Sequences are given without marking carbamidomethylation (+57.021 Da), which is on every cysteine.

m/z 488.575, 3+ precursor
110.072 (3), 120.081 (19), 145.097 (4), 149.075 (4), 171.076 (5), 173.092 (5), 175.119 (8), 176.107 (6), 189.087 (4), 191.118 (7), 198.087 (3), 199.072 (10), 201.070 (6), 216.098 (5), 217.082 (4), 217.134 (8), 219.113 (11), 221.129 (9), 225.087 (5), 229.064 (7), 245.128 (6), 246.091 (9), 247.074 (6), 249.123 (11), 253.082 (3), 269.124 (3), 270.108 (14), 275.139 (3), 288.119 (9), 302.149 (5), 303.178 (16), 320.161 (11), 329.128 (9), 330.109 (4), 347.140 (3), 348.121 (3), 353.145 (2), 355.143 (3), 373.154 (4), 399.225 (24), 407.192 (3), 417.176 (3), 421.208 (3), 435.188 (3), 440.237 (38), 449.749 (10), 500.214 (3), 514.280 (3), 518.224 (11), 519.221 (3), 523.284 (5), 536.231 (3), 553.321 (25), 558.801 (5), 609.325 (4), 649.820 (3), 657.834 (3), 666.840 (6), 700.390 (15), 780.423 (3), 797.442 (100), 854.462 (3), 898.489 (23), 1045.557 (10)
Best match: MN[+0.9840]TAFTPFLHQR
Assignment confidence: secure
Lower-ranked matches: n/a
Calculated mass: 1462.7027 Da | Share of listed intensity explained: 82% | From protein: Folliculin (FLCN, Q8NFG4) | Protein positions: 222-233 | Observed mass: 1462.703 Da
Marked peaks: 175.119: y1+; 303.178: y2+; 440.237: y3+; 553.321: y4+; 700.390: y5+; 797.442: y6+; 399.225: y6++; 898.489: y7+; 449.749: y7++; 1045.557: y8+; 523.284: y8++; 558.801: y9++; 609.325: y10++; 666.840: y11++; 247.074: b2+; 348.121: b3+; 780.423: y6-NH3+; 514.280: y8-H2O++; 657.834: y11-H2O++; 229.064: b2-H2O+; 330.109: b3-H2O+; 145.097: internal TA-CO; 173.092: internal TA; 189.087: internal N[+0.9840]T-CO; 191.118: internal AF-CO; 199.072: internal N[+0.9840]T-H2O; 217.082: internal N[+0.9840]T; 217.134: internal PF-CO; 219.113: internal AF; 221.129: internal FT-CO; 245.128: internal PF; 249.123: internal FT; 270.108: internal N[+0.9840]TA-H2O; 288.119: internal N[+0.9840]TA; 302.149: internal TAF-H2O; 320.161: internal TAF; 421.208: internal TAFT; 435.188: internal N[+0.9840]TAF; 110.072: imm. H; 120.081: imm. F

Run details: organism=Homo sapiens. Protein cleavage by trypsin. Fragment ions were generated by HCD.